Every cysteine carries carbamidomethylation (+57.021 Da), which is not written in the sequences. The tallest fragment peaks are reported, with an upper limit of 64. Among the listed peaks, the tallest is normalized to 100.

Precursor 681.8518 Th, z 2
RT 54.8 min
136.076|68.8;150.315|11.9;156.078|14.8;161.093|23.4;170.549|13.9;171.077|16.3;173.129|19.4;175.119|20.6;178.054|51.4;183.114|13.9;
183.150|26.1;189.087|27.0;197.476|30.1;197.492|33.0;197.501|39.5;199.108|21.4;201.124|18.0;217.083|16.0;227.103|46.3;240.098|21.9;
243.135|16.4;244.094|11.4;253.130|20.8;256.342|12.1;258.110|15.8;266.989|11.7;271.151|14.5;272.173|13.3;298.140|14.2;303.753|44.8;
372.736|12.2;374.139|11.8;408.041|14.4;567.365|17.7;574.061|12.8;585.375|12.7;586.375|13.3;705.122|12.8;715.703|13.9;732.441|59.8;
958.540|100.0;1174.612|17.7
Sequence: TSSEPEFSLLPR (almost certain)
Mods: none | Elemental formula: C60H95N15O21 | Monoisotopic mass: 1361.6827 Da | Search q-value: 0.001 | Measured neutral mass: 1361.689 Da
Fragment assignments:
* 175.119 = y1
* 272.173 = y2
* 585.375 = y5
* 732.441 = y6
* 958.540 = y8
* 1174.612 = y10
* 189.087 = b2
* 567.365 = y5-H2O
* 171.077 = b2-H2O
* 258.110 = b3-H2O
* 161.093 = a2

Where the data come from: Biological source: Equus caballus. Sample details: material: dental pulp of cheek tooth; extract: guanidine hydrochloride extract. Enzyme used for proteolysis: trypsin. Data were collected on Q Exactive HF.